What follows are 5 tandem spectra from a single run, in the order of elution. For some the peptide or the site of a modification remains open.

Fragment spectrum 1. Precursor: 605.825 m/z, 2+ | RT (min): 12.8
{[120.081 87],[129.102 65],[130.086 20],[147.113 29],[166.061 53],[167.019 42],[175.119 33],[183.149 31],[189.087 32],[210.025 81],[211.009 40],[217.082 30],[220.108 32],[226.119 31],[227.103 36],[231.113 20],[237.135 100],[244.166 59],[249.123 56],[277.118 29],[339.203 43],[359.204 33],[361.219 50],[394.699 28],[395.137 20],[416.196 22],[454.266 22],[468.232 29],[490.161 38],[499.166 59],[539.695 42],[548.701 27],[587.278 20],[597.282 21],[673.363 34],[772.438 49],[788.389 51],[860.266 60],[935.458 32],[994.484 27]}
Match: IGNQDTKPLQP (tentative, 60%)
Peak annotations:
- y3-H2O, 339.203
- y2-NH3, 227.103
- y2-H2O, 226.119
- y4, 454.266

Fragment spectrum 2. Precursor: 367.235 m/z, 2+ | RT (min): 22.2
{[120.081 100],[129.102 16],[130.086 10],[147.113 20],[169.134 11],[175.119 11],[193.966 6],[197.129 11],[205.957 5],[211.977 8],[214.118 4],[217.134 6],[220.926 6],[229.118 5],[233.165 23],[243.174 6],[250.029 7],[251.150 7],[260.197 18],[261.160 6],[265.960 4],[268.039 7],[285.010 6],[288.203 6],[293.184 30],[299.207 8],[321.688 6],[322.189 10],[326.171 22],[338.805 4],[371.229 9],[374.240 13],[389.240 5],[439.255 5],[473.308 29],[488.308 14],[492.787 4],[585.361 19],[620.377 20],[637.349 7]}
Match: IFVGGIK (tentative, 40%) or LFVGGIK (tentative, 40%)
Peak annotations (best match):
- imm F, 120.081
- y5, 473.308
- a2, 233.165
- y6, 620.377
- y1, 147.113
- y2, 260.197
- y1-H2O, 129.102
- y4, 374.240
- y1-NH3, 130.086
- y3-H2O, 299.207
- b2, 261.160
- internal VGG, 214.118

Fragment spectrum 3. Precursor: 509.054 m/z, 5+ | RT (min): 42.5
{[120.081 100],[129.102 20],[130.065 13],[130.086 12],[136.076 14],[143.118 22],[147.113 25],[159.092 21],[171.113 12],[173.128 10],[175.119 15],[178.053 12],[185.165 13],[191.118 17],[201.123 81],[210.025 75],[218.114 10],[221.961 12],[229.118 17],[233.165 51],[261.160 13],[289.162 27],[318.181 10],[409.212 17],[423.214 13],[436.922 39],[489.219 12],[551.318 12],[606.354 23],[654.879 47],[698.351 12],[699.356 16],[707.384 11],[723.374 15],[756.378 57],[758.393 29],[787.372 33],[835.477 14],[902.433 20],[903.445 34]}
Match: AHALSDETWGLVEC[Carbamidomethyl]HPHLALER (tentative, 60%)
Peak annotations:
- imm W, 159.092
- y1, 175.119
- y7, 835.477

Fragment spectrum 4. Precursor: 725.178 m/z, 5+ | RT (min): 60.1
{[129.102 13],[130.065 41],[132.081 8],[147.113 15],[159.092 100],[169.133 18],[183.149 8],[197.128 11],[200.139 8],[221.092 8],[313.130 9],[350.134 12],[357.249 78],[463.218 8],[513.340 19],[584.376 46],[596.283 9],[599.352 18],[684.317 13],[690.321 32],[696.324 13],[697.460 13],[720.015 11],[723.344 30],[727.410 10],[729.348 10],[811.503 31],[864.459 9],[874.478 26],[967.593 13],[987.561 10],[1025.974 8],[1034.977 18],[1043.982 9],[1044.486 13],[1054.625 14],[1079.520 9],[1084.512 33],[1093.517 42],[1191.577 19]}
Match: LGIHSESC[Carbamidomethyl]HGLILGEHGDSSVPVWSGVNIAGVPLK (fairly confident, 90%)
Matched intensity: 64%
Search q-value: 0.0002
Protein's organism: Homo sapiens
Order not shown by the fragments: L1-L11, I12-S20, P22-W24, G26-V27, G31-V32, P33-L34
Peak annotations:
- imm W, 159.092
- y3, 357.249
- y6, 584.376
- b21²⁺, 1093.517
- b21-H2O²⁺, 1084.512
- y8, 811.503
- y5, 513.340
- internal VP-CO, 169.133
- b20-H2O²⁺, 1034.977
- y1, 147.113
- y11, 1054.625
- y10, 967.593
- b20³⁺, 696.324
- y1-H2O, 129.102
- y7, 697.460
- b20²⁺ M+1, 1044.486
- internal VP, 197.128
- b21³⁺, 729.348
- b20²⁺, 1043.982
- b11²⁺, 596.283
Probably mixed in: GYELLFQPEVVR, charge 2, m/z 725.39; its peaks: b2 221.092, b3 350.134, b4 463.218, y5 599.352, y6 727.410, y7 874.478, y8 987.561

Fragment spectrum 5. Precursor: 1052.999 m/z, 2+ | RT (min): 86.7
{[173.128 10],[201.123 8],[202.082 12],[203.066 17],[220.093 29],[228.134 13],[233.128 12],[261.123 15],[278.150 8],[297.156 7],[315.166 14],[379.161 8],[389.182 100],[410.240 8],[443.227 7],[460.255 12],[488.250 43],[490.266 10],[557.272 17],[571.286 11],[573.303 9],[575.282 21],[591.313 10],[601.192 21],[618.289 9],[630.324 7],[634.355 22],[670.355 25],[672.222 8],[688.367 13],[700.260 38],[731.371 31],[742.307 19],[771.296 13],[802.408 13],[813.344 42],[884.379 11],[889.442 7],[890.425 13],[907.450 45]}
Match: no confident match

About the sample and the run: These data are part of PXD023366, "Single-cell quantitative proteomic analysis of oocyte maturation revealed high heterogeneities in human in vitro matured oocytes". Organism of origin: Homo sapiens. Protease: trypsin. Run on Q Exactive HF, fragmented with HCD.